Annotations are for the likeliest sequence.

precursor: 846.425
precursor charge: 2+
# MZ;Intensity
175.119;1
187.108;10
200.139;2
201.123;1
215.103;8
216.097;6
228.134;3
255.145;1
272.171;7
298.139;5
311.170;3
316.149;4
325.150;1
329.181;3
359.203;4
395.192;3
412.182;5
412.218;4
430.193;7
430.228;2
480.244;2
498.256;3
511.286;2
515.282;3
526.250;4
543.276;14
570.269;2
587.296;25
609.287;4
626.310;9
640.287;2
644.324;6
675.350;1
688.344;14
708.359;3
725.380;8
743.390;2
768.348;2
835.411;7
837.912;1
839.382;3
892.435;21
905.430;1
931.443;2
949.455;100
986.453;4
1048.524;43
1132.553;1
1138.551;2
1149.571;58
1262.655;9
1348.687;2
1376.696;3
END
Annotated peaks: 175.119 = y1 | 187.108 = a2 | 200.139 = internal-NL-CO | 201.123 = internal-VT | 215.103 = b2 | 216.097 = internal-TN | 228.134 = internal-NL | 255.145 = y2-NH3 | 272.171 = y2 | 298.139 = b3-H2O | 311.170 = internal-TNL-H2O | 316.149 = b3 | 329.181 = internal-TNL | 359.203 = y3 | 412.182 = b4-H2O | 430.193 = b4 | 430.228 = internal-TNLT | 515.282 = a5 | 526.250 = b5-NH3 | 543.276 = b5 | 570.269 = y5-NH3 | 587.296 = y5 | 626.310 = b6-H2O | 644.324 = b6 | 688.344 = y6 | 725.380 = b7-H2O | 743.390 = b7 | 835.411 = y7 | 837.912 = precursor-NH3^2 | 892.435 = y8 | 931.443 = y9-H2O | 949.455 = y9 | 1048.524 = y10 | 1132.553 = y11-NH3 | 1149.571 = y11 | 1262.655 = y12 | 1376.696 = y13
Top hit: DVTNLTVGGFTPMSPR
Certainty: 99%
Mods: none
Explained intensity: 91%
Backbone bonds with an ion: 13 of 15
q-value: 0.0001
Protein match: Transcription elongation factor SPT5 (Supt5h, O55201)
Protein positions: 651-666
Taxon: Mus musculus
Measured neutral mass: 1690.835 Da
Order not fixed by the main ion series: D1-V2, P12-M13

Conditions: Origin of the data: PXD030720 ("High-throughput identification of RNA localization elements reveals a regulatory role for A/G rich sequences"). Organism: Mus musculus. Proteins were proteolysed with trypsin. MS used: Q Exactive HF. Fragments with a clear isotope pattern were recalculated as singly charged ions.